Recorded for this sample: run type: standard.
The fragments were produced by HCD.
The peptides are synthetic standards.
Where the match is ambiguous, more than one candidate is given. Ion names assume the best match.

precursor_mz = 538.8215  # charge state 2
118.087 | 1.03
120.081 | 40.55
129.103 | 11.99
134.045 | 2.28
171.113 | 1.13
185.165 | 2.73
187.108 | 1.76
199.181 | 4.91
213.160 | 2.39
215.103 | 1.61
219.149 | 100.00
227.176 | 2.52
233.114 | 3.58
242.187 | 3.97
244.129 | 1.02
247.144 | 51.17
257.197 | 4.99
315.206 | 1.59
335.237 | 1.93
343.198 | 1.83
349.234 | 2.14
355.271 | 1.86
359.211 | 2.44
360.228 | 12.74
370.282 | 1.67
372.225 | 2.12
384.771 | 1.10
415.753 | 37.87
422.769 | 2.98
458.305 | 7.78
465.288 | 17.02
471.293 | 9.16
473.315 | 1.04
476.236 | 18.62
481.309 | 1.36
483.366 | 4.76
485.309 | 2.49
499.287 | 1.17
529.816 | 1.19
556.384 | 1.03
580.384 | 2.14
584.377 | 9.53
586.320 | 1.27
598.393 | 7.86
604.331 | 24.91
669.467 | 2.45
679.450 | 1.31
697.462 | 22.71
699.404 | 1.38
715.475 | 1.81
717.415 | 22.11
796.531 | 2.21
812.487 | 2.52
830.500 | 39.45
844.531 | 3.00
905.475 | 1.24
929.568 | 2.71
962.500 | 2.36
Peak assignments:
134.045 y1
233.114 y2
476.236 y4
604.331 y5
717.415 y6
359.211 y6²⁺
830.500 y7
415.753 y7²⁺
929.568 y8
465.288 y8²⁺
247.144 b2
360.228 b3
473.315 b4
844.531 b7
422.769 b7²⁺
215.103 y2-H2O
586.320 y5-H2O
699.404 y6-H2O
812.487 y7-H2O
584.377 b5-NH3
219.149 a2
529.816 p-H2O²⁺
185.165 int. VL-CO
199.181 int. LL-CO
213.160 int. VL
227.176 int. LL
242.187 int. LK
244.129 int. KD
257.197 int. KK
343.198 int. KDV
355.271 int. LLK
370.282 int. LKK
372.225 int. KKD
471.293 int. KKDV
483.366 int. LLKK
485.309 int. LKKD
120.081 imm(F)
Possible peptides:
- FVLLKKDVD	0.99
Modified residues: none
Formula: C51H85N11O14
Monoisotopic mass: 1075.6277 Da